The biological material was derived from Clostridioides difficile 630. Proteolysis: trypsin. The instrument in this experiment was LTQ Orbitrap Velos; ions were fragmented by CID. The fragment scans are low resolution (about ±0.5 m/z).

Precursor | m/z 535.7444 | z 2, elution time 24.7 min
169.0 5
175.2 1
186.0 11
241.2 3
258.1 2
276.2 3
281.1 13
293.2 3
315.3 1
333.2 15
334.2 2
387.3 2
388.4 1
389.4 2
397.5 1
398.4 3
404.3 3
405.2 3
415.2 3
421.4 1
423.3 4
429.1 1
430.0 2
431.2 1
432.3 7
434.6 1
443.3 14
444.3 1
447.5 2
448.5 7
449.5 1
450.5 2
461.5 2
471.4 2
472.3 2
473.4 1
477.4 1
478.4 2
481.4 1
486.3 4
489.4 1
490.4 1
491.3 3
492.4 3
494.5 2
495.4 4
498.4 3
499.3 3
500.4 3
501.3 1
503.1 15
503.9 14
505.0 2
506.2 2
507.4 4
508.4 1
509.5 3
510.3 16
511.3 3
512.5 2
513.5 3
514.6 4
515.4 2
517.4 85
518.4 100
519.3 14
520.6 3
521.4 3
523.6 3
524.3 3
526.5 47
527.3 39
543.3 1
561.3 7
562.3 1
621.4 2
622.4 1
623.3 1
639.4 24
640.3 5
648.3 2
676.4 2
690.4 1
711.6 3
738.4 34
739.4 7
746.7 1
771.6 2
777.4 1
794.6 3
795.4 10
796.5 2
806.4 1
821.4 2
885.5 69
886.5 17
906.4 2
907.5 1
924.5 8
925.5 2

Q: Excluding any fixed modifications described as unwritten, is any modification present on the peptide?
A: Yes. Reportable: oxidation on M3.

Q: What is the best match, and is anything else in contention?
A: GQM[Oxidation]VESFEK (prob. 0.99)

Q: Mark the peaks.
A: 186.0 is b2+ | 276.2 is y2+ | 333.2 is b3+ | 404.3 is a4+ | 415.2 is b4-NH3+ | 423.3 is y3+ | 432.3 is b4+ | 443.3 is y7++ | 492.4 is y4-H2O+ | 507.4 is y8++ | 510.3 is y4+ | 511.3 is y4+ iso1 | 526.5 is parent-H2O++ | 561.3 is b5+ | 562.3 is b5+ iso1 | 639.4 is y5+ | 640.3 is y5+ iso1 | 648.3 is b6+ | 738.4 is y6+ | 739.4 is y6+ iso1 | 795.4 is b7+ | 796.5 is b7+ iso1 | 885.5 is y7+ | 886.5 is y7+ iso1 | 924.5 is b8+ | 925.5 is b8+ iso1